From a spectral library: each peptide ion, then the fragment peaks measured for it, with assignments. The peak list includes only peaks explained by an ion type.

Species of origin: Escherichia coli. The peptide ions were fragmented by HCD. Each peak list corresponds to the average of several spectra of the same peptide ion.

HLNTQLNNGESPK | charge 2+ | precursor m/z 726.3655
110.0716 = 999 Imm-H; 129.1023 = 131 y1-H2O; 130.0863 = 41 y1-NH3; 147.1127 = 123 y1; 185.0920 = 24 internal SP;
223.1552 = 871 a2; 226.1548 = 113 y2-H2O; 228.1341 = 26 internal LN; 244.1655 = 467 y2; 251.1501 = 965 b2;
331.1973 = 255 y3; 347.1823 = 240 b3-H2O; 365.1930 = 75 b3; 448.2300 = 42 b4-H2O; 466.2405 = 36 b4;
517.2614 = 82 y5; 594.2992 = 80 b5; 631.3043 = 72 y6; 707.3827 = 75 b6; 717.3603 = 91 p-H2O^2;
717.8560 = 129 p-NH3^2; 745.3468 = 137 y7; 821.4253 = 35 b7; 858.4303 = 135 y8; 969.4642 = 35 y9-NH3;
986.4890 = 70 y9; 1087.5366 = 150 y10; 1104.5076 = 28 b10-NH3; 1121.5323 = 67 b10; 1183.5680 = 47 y11-H2O;
1184.5562 = 115 y11-NH3; 1190.5529 = 47 b11-H2O; 1201.5801 = 543 y11; 1208.5638 = 84 b11; 1314.6627 = 153 y12
Confidence in the match: 99%

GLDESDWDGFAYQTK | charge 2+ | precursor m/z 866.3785
120.0809 = 374 Imm-F; 129.1023 = 435 y1-H2O; 130.0863 = 215 y1-NH3; 136.0756 = 737 Imm-Y; 143.1179 = 999 a2;
147.1128 = 369 y1; 159.0917 = 317 Imm-W; 171.1128 = 546 b2; 199.0714 = 102 internal ES-H2O; 201.1234 = 102 internal LD-CO;
207.1128 = 128 internal AY-CO; 212.1028 = 108 internal QT-H2O; 217.0816 = 323 internal ES; 229.1172 = 122 internal LD; 230.1135 = 73 internal QT;
230.1499 = 77 y2-H2O; 235.1075 = 80 internal AY; 245.0766 = 710 internal DE; 248.1604 = 396 y2; 276.1343 = 108 internal GFA;
286.1397 = 543 b3; 292.1289 = 171 internal YQ; 320.1242 = 133 internal DGF; 358.2081 = 237 y3-H2O; 359.1926 = 280 y3-NH3;
376.2191 = 237 y3; 391.1604 = 99 internal DGFA; 447.1358 = 75 internal DESD; 539.2828 = 386 y4; 610.3198 = 337 y5;
757.3879 = 83 y6; 814.4079 = 459 y7; 929.4368 = 395 y8; 1115.5205 = 294 y9; 1230.5439 = 172 y10;
1317.5710 = 243 y11
Confidence in the match: 99%

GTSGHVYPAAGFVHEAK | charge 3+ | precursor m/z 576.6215
110.0719 = 460 Imm-H; 120.0815 = 600 Imm-F; 129.1025 = 122 y1-H2O; 131.0818 = 123 a2; 136.0761 = 413 Imm-Y;
141.1030 = 83 internal PA-CO; 147.1126 = 149 y1; 159.0773 = 95 b2; 169.0976 = 81 internal PA; 218.1503 = 155 y2;
267.1093 = 335 internal HE; 282.1215 = 74 internal SGH; 292.1632 = 72 y5^2; 329.1837 = 89 y3-H2O; 347.1941 = 96 y3;
351.6621 = 71 b7^2; 365.6967 = 97 y6^2; 381.1873 = 95 internal SGHV; 394.2098 = 154 y7^2; 400.1906 = 386 b8^2;
429.7295 = 89 y8^2; 440.1861 = 129 b5; 484.2513 = 776 y4; 511.2636 = 76 a6; 513.7714 = 146 y10^2;
539.2573 = 294 b6; 583.3185 = 423 y5; 702.3226 = 999 b7; 730.3988 = 88 y6; 787.4102 = 692 y7;
858.4438 = 763 y8; 870.4058 = 458 b9; 929.4830 = 246 y9; 941.4439 = 74 b10; 998.4654 = 271 b11;
1026.5507 = 213 y10
Confidence in the match: 99%

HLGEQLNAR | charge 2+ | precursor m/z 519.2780
84.0446 = 50 Imm-E-H2O; 86.0966 = 184 Imm-L/I; 101.0710 = 58 Imm-Q; 102.0549 = 24 Imm-E; 110.0713 = 999 Imm-H;
112.0869 = 28 Imm-R-NH3; 143.1177 = 43 internal LG-CO; 158.0924 = 50 y1-NH3; 171.1127 = 19 internal LG; 175.1188 = 134 y1;
186.0873 = 16 internal NA; 187.0712 = 26 internal GE; 223.1550 = 343 a2; 240.0972 = 16 internal EQ-H2O; 246.1561 = 17 y2;
251.1499 = 209 b2; 258.1087 = 18 internal EQ; 290.1609 = 28 b3-H2O; 300.1549 = 14 internal LGE; 315.1293 = 39 internal GEQ;
343.1714 = 23 y3-NH3; 360.1982 = 13 y3; 473.2851 = 13 y4; 510.2735 = 19 p-H2O^2; 601.3401 = 40 y5;
730.3836 = 13 y6; 787.4045 = 171 y7; 900.4894 = 58 y8
Confidence in the match: 99%

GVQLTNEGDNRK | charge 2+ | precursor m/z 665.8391
101.0714 = 478 Imm-Q; 129.1024 = 848 a2; 147.1130 = 192 y1; 157.0972 = 376 b2; 285.1558 = 999 b3;
417.2571 = 344 y3; 523.7668 = 136 y9^2; 578.7875 = 294 y10-H2O^2; 579.2811 = 419 y10-NH3^2; 587.7924 = 368 y10^2;
589.3051 = 259 y5; 657.3282 = 278 p-NH3^2; 832.3892 = 507 y7; 916.4201 = 128 y8-NH3; 933.4373 = 852 y8;
1046.5216 = 542 y9; 1174.5844 = 121 y10
Confidence in the match: 99%